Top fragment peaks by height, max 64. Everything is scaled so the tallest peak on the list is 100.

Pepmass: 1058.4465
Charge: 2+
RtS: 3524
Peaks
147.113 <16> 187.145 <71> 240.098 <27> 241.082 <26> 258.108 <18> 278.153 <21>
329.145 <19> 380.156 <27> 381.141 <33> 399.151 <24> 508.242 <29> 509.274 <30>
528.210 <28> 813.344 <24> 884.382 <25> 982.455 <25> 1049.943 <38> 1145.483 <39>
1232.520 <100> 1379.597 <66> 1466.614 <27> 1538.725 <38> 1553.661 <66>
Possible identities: {"QEASFSSFSSSSASSMTEMK": "99%"}
PTMs: none
Monoisotopic mass: 2114.8773 Da
Backbone bonds with an ion: 12 of 19
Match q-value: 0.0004
Protein: Titin (Ttn, A2ASS6)
Position in protein: 35049-35068
Species: Mus musculus
Observed mass: 2114.878 Da
Order not fixed by the main ion series: Q1-E2, S4-F5, S14-M16, T17-E18
Peaks accounted for:
147.11,y1
240.10,b2-H2O
241.08,b2-NH3
258.11,b2
278.15,y2
329.15,b3
399.15,b4-NH3
508.24,y4
813.34,y7
884.38,b8
1049.94,precursor-NH3 2+
1145.48,b11
1232.52,b12
1379.60,y13
1466.61,y14
1553.66,y15

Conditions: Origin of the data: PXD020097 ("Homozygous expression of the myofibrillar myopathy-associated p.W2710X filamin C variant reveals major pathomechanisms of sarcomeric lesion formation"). The sample is from Mus musculus. The sample: material: soleus muscle fiber sarcoplasm, laser-microdissected; extract: tryptic digest. Digestion enzyme: trypsin. Source instrument: Q Exactive.